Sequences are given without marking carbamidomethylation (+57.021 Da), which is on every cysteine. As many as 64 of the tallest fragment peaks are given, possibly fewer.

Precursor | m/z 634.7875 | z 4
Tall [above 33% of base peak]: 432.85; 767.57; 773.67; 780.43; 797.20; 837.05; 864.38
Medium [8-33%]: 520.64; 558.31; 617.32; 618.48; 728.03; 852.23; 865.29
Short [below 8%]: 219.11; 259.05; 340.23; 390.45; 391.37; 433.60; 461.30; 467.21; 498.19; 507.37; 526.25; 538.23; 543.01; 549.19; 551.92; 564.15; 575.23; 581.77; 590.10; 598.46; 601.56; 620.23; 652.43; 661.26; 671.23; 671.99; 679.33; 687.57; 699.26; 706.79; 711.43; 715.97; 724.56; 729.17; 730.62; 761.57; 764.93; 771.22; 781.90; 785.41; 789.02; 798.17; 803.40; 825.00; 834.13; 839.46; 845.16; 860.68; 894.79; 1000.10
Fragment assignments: {"y19(3+)": 773.67, "b13(2+)": 780.43, "b14(2+)": 837.05, "y7(2+)": 432.85, "y20(3+)": 797.20, "y7": 864.38, "y6": 767.57, "y7 13C": 865.29, "b13(3+)": 520.64, "b14(3+)": 558.31, "y5": 652.43, "b17(2+)": 1000.10, "y4": 538.23, "b5": 564.15, "b6": 679.33, "b2": 219.11}
Best candidate: FAEESDDHDRVEEIPDNFPFK
Assignment confidence: 99%
Mods: none
Precursor error: +0.7 ppm

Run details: Material from Oryza sativa was analysed. Recorded for this sample: material: undifferentiated cultured cells; extract: tryptic digest. Digestion: trypsin. Acquisition instrument: LTQ Orbitrap. Fragment masses are of low resolution, good to about 0.5 m/z.